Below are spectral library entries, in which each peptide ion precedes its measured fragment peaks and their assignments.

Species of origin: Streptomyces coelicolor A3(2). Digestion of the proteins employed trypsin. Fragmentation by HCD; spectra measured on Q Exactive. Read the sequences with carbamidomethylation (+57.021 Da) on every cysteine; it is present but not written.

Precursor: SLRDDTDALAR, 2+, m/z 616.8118
110.070 11
112.086 18 Imm-R-NH3
113.070 5
114.065 6
115.086 22
116.070 15
120.080 15
129.101 34
130.085 4
130.096 5
136.075 5
143.117 5
147.112 7
155.080 4
158.091 31 y1-NH3
160.041 4
169.058 4
173.127 100 a2
175.118 85 y1
178.051 26
185.127 11 int(AL)
186.123 6
187.069 4 int(DA)
187.143 4
200.101 4
201.122 20 b2
210.024 12
217.082 4 int(DT)
229.128 23 y2-NH3
246.155 6 y2
253.164 6
342.213 5 y3-NH3
347.226 4
357.221 6 b3
370.134 4
375.230 12
430.273 90 y4
472.249 7 b4
508.245 4 y9-NH3++
545.297 4 y5
573.391 4
586.202 5
587.274 35 b5
607.804 4 parent-H2O++
646.255 4
646.347 32 y6
647.343 6
673.380 5
723.192 4
731.361 5
760.402 17
761.374 22 y7
771.352 7
803.346 71 b7
858.394 5 y8-H2O
874.381 37 b8
876.393 33 y8
959.469 5 a9
973.476 5
987.464 20 b9
1015.471 18 y9-NH3
1030.513 14 a10
1058.497 11 b10
1117.573 12
Estimated confidence: confident, 99%

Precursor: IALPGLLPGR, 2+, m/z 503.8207
101.071 2
101.920 1
107.017 2
107.262 1
109.464 2
110.071 3
112.086 2 Imm-R-NH3
115.086 2
116.070 3
120.080 7
127.086 9 int(PG-CO)
129.101 3
143.117 2
154.122 2
155.080 50 int(PG)
155.116 2
157.132 41 a2
158.091 7 y1-NH3
172.107 9
173.091 3
173.127 9
175.117 20 y1
183.148 2
185.127 55 b2
199.179 3
200.137 3
201.122 2
210.023 3
215.113 7 y2-NH3
225.195 2
230.080 2
240.168 4
246.155 2
253.191 2
268.164 43 int(LPG)
269.162 7
311.178 2 y3-H2O
312.164 32 y3-NH3
329.190 46 y3
353.251 12
355.218 24 y7++
381.246 9 int(LPGL)
442.274 16 y4
467.863 2
489.306 2
555.353 13 y5
612.378 52 y6
618.550 2
709.430 100 y7
709.523 2
723.579 2
822.516 3 y8
893.553 3 y9
Estimated confidence: confident, 99%

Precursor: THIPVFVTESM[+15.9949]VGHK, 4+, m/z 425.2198
102.055 3 Imm-E
103.054 13
110.071 38 Imm-H
112.075 2
116.070 2
120.080 100 Imm-F
122.071 6
128.106 5
129.101 6 y1-H2O
130.085 4 y1-NH3
138.065 2
140.070 9
147.112 4 y1
150.065 3
156.076 5
166.060 6
167.091 11 int(GH-CO)
168.064 4
169.132 3 int(PV-CO)
173.127 4 int(VT-CO)
177.076 2
178.060 6
183.111 3 int(VT-H2O)
185.091 4
195.086 22 int(GH)
197.127 2 int(PV)
201.122 2 int(VT)
203.101 14 int(TE-CO)
211.116 2 a2
213.099 3
219.147 13 int(VF-CO)
221.102 4 b2-H2O
222.086 5
223.154 2 int(HI-CO)
231.096 5 int(TE)
233.138 5
239.112 46 b2
247.142 2 int(VF)
251.148 3 int(HI)
261.132 11
266.159 5 y2-H2O
279.143 5
284.170 5 y2
288.179 4
290.158 3
294.152 2 y5++
306.153 3
323.180 2 y3-H2O
334.184 4 b3-H2O
341.191 8 y3
352.195 38 b3
376.195 16
436.228 2
440.258 5 y4
449.246 2 b4
452.710 2 y8++
523.295 2 y5-CH4SO
548.315 7 b5
610.326 10 y6-CH4SO
674.323 8 y6
739.366 4 y7-CH4SO
803.363 3 y7
840.411 5 y8-CH4SO
904.416 3 y8
Estimated confidence: confident, 99%

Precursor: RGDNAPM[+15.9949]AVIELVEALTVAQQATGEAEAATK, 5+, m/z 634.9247
101.071 40 Imm-Q
102.055 31 Imm-E
110.071 27
129.101 21 y1-H2O
147.112 16 y1
155.080 15 int(AT-H2O)
172.070 23
173.091 23 int(AT)
173.127 37 int(TV-CO)
183.075 26 int(EA-H2O)
183.112 15 int(TV-H2O)
185.164 27 int(VI-CO)
187.070 14 int(GE)
197.127 10 int(LT-H2O)
200.102 28 int(AQ)
201.086 20 int(EA)
201.121 31 int(TV)
209.090 21
211.143 8
213.157 17 int(VI)
215.137 20 int(LT)
226.117 16
229.117 17 int(VE)
243.133 28 int(IE)
245.093 18 int(PM[+15.9949])
248.158 24 y2
268.164 7
272.121 8 int(AEA)
296.193 15
300.153 7 int(VEA)
306.146 8 b6++
316.130 9 int(APM[+15.9949])
319.195 18 y3
328.160 7 int(AQQ)
329.154 24 b3
342.201 8 int(VIE)
379.194 8
379.661 30 b7++
390.232 23 y4
415.181 30 b8++
442.271 8
443.195 32 b4
450.719 7
464.716 56 b9++
486.236 43 a5
514.232 100 b5
519.273 8 y5
521.256 24 b10++
585.776 29 b11++
590.305 29 y6
642.320 16 b12++
758.323 22 b7
765.358 7 b8-CH4SO
776.372 43 y8
794.453 18
819.427 16
829.359 47 b8
877.417 43 y9
928.426 66 b9
930.445 16 y10-H2O
948.459 29 y10
1033.559 8
1041.491 9
1170.556 32 b11
Estimated confidence: confident, 99%